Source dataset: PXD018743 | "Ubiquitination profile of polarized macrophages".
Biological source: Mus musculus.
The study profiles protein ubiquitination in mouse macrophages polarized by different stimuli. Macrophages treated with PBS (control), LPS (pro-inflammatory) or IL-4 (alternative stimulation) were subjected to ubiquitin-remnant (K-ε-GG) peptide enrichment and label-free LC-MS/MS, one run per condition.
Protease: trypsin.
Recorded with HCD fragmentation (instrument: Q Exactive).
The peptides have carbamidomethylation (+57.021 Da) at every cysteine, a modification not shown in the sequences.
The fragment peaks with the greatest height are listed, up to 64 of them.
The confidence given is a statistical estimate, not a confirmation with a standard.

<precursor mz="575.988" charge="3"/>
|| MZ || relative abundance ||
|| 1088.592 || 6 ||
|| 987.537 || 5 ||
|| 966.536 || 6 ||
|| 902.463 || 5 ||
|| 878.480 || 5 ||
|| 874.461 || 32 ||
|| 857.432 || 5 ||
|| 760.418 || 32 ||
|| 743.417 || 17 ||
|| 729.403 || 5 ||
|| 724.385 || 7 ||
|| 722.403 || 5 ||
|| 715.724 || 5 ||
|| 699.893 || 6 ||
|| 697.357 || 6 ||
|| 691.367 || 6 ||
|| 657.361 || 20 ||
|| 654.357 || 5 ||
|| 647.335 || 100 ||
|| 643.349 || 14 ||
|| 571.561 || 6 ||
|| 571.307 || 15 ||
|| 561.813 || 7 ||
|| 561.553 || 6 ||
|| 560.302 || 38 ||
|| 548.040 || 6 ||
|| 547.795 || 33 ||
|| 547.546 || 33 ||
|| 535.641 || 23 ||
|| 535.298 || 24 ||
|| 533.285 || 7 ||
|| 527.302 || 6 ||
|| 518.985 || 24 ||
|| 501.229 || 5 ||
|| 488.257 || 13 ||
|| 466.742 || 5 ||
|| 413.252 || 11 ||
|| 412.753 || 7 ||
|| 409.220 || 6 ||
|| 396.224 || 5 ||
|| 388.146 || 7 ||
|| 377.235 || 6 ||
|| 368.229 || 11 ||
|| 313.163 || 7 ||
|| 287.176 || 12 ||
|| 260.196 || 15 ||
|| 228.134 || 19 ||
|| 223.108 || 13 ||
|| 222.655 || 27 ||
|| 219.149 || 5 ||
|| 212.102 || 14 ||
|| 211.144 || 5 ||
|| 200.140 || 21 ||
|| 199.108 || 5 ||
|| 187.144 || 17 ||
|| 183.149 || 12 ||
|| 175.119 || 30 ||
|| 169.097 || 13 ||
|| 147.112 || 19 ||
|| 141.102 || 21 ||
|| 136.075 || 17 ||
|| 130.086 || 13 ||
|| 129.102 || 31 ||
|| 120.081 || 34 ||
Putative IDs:
1. APNLK(+114.04)TLNLSGNELK (99%)
Mods: a diglycine remnant of ubiquitin on K5; Chemical formula: C74H128N22O25; Calculated monoisotopic mass: 1724.9421 Da; Bonds covered: 11 of 14; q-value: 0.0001; Protein match: Nuclear RNA export factor 1 (Nxf1, Q99JX7); Protein positions: 289-303; Organism: Mus musculus; Order not fixed by the main ion series: A1-P2, G11-E13
Fragment assignments: y1-H2O 129.10 | y1-NH3 130.09 | a2 141.10 | y1 147.11 | b2 169.10 | y2 260.20 | a4 368.23 | internal-SGNE 388.15 | b4 396.22 | y5 560.30 | y6 647.34 | y11-NH3++ 657.36 | y12++ 722.40 | y7 760.42 | y8-NH3 857.43 | y8 874.46 | b8 966.54 | y9 987.54 | y10 1088.59